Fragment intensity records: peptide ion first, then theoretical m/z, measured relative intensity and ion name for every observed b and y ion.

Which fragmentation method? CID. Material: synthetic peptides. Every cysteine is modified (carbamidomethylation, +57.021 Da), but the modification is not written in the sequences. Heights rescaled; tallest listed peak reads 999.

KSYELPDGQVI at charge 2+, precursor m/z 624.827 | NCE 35
231.170|50(y2)  379.198|10(b3)  508.240|130(b4)  509.746|120(b9 2+)  531.277|10(y5)  559.280|999(b10 2+)
718.377|10(b6)  741.414|100(y7)  833.404|20(b7)  870.457|20(y8)  890.425|10(b8)  1018.484|200(b9)
1117.552|80(b10)

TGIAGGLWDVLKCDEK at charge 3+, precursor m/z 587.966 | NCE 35
272.160|70(b3)  276.155|20(y2)  343.198|40(b4)  570.325|10(b7)  653.329|10(y10 2+)  681.840|50(y11 2+)
710.350|519(y12 2+)  743.872|30(b14 2+)  745.869|999(y13 2+)  802.411|220(y14 2+)  830.922|70(y15 2+)

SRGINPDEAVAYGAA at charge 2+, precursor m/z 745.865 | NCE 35
381.177|90(y4)  414.246|40(b4)  452.214|100(y5)  470.728|20(b9 2+)  520.262|50(b10 2+)  528.289|130(b5)
551.282|30(y6)  555.781|80(b11 2+)  622.320|50(y7)  637.312|260(b12 2+)  665.823|260(b13 2+)  701.341|999(b14 2+)
869.411|80(b8)  940.448|90(b9)  963.442|90(y10)  1039.517|330(b10)  1077.485|20(y11)  1110.554|290(b11)
1273.617|80(b12)  1330.639|10(b13)

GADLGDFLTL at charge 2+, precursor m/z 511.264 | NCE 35
233.150|70(y2)  244.093|20(b3)  346.234|60(y3)  357.177|30(b4)  414.198|30(b5)  493.302|999(y4)
529.225|210(b6)  608.329|40(y5)  665.350|70(y6)  676.294|60(b7)  778.435|80(y7)  789.378|70(b8)
890.425|150(b9)

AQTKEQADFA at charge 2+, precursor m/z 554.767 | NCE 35
200.103|140(b2)  237.123|240(y2)  279.648|10(b5 2+)  301.151|70(b3)  352.150|70(y3)  423.187|110(y4)
429.246|60(b4)  436.709|130(b8 2+)  455.219|60(y8 2+)  510.243|999(b9 2+)  519.249|180(y9 2+)  680.289|120(y6)
686.347|230(b6)  757.384|320(b7)  808.384|130(y7)  872.411|539(b8)  909.431|519(y8)

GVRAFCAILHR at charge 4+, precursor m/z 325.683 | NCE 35
157.097|60(b2)  175.119|20(y1)  213.135|10(y3 2+)  257.143|50(y6 3+)  266.156|80(b5 2+)  269.677|20(y4 2+)
305.195|210(y5 2+)  306.166|30(y7 3+)  312.178|40(y2)  313.198|20(b3)  346.171|50(b6 2+)  375.871|20(b10 3+)
381.689|999(b7 2+)  384.235|20(b4)  385.211|390(y6 2+)  414.901|30(y10 3+)  425.262|90(y3)  458.745|20(y7 2+)
531.304|20(b5)  538.346|30(y4)

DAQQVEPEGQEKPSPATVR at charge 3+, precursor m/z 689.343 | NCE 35
315.130|50(b3)  364.208|10(y7 2+)  428.256|20(y8 2+)  443.188|80(b4)  446.272|10(y4)  492.777|10(y9 2+)
542.257|260(b5)  543.325|80(y5)  556.807|20(y10 2+)  585.317|70(y11 2+)  630.357|30(y6)  649.839|40(y12 2+)
670.310|240(b12 2+)  671.299|440(b6)  698.365|320(y13 2+)  727.410|80(y7)  762.886|999(y14 2+)  812.420|529(y15 2+)
876.450|370(y16 2+)  896.921|10(b17 2+)  897.395|20(b8)  940.479|30(y17 2+)

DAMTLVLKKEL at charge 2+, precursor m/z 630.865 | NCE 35
187.071|49(b2)  261.145|61(y2)  318.112|158(b3)  365.247|24(y6 2+)  389.239|524(y3)  419.159|256(b4)
421.789|49(y7 2+)  472.313|378(y8 2+)  500.797|49(b9 2+)  517.334|597(y4)  532.244|317(b5)  537.833|865(y9 2+)
565.318|889(b10 2+)  573.352|962(y10 2+)  729.487|999(y6)  744.396|231(b7)  842.571|634(y7)  872.491|61(b8)
943.619|597(y8)  1000.586|621(b9)  1074.659|73(y9)  1129.629|24(b10)

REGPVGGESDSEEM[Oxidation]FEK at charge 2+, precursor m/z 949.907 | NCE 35
276.155|20(y2)  286.151|50(b2)  343.172|30(b3)  423.224|140(y3)  440.225|20(b4)  492.723|40(b10 2+)
536.239|30(b11 2+)  539.294|160(b5)  559.221|50(y9 2+)  570.259|130(y4)  596.315|130(b6)  600.760|40(b12 2+)
623.743|30(y10 2+)  652.253|30(y11 2+)  653.337|50(b7)  665.281|90(b13 2+)  680.764|100(y12 2+)  699.302|130(y5)
730.298|70(y13 2+)  738.799|230(b14 2+)  778.825|70(y14 2+)  782.379|250(b8)  807.335|20(y15 2+)  869.411|150(b9)
871.857|40(y16 2+)  876.854|110(b16 2+)  915.376|829(y7)  984.438|999(b10)  1030.403|50(y8)  1071.470|70(b11)
1117.435|180(y9)  1200.513|320(b12)  1303.500|70(y11)  1329.555|539(b13)  1360.521|80(y12)  1459.589|30(y13)
1476.591|210(b14)  1556.642|10(y14)  1613.664|80(y15)  1623.659|90(b15)  1752.702|120(b16)